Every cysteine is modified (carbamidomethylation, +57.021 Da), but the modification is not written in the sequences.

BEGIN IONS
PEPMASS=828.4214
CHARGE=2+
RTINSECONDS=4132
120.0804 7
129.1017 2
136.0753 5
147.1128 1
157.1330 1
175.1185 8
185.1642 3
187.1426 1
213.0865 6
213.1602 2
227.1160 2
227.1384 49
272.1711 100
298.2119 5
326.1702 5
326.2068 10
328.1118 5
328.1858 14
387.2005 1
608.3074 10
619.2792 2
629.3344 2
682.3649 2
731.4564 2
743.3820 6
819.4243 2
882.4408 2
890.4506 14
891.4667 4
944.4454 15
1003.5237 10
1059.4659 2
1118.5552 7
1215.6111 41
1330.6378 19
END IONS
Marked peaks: 272.1711 -> y2 | 227.1384 -> b2 | 1215.6111 -> y9 | 1330.6378 -> y10 | 328.1858 -> internal LVD | 890.4506 -> y6 | 326.2068 -> b3 | 608.3074 -> y9++ | 1003.5237 -> y7 | 175.1185 -> y1 | 1118.5552 -> y8 | 120.0804 -> F immonium | 743.3820 -> y5 | 213.0865 -> internal DP | 328.1118 -> internal DPD | 298.2119 -> a3 | 326.1702 -> internal PDI | 185.1642 -> internal LV-CO | 213.1602 -> internal LV | 619.2792 -> internal FNK(gg)D | 629.3344 -> y4 | 387.2005 -> y3
Call: (ac)-ALVDPDIFNK(gg)DPR (0.99)
Elemental formula: C73H114N20O24
Calculated mass: 1654.8315 Da
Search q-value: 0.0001
Protein match: Mitogen-activated protein kinase kinase kinase kinase 1 (Map4k1, P70218)
Position in protein: 2-14
Observed mass: 1654.828 Da
Order not shown by the fragments: A1-L2

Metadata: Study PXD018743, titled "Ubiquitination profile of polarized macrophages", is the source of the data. Species of origin: Mus musculus. Experimental condition: material: macrophages; treatment: vehicle (PBS); extract: K-ε-GG ubiquitin remnant peptide enrichment. The peptides come from proteins digested with trypsin. The measurements used Q Exactive as the mass spectrometer and HCD for fragmentation.